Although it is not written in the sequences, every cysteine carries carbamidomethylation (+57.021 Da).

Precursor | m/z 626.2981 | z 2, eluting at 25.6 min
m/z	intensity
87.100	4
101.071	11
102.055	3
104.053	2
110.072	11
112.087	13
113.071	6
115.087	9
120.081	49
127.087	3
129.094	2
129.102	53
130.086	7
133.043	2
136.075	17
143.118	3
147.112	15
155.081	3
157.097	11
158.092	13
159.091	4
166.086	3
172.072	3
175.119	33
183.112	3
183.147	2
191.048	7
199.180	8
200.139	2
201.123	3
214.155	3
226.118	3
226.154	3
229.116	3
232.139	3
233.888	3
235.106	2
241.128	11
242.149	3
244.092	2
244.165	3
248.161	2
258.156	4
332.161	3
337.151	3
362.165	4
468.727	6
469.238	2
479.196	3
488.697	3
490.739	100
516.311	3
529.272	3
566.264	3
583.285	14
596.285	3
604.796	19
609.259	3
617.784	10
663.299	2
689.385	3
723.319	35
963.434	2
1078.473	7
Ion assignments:
- 175.119: y1 +R
- 232.139: y2 +G
- 723.319: y6
- 362.165: y6++
- 490.739: y8++ +TR
- 157.097: b1 +[Carbamyl]-L
- 529.272: b4 +DTR
- 158.092: y1-NH3
- 1078.473: y9-NH3
- 129.102: a1
- 617.784: precursor-NH3++
- 258.156: internal-TR
- 112.087: R-NH3 immonium
- 120.081: F immonium
- 133.043: C(cam) immonium
Top candidate: [Carbamyl]-LDTRPFCSGR (99%)
Modified residues: carbamylation on the N-terminus | Molecular formula: C51H82N18O17S | Monoisotopic mass: 1250.5826 Da | Error: -0.8 ppm | From protein: Tenascin (TNC, P24821) | Protein positions: 155-164 | Residues the ladder does not order: T3-R4, P5-S8

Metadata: organism=Homo sapiens. Digested with trypsin. Fragmentation by HCD.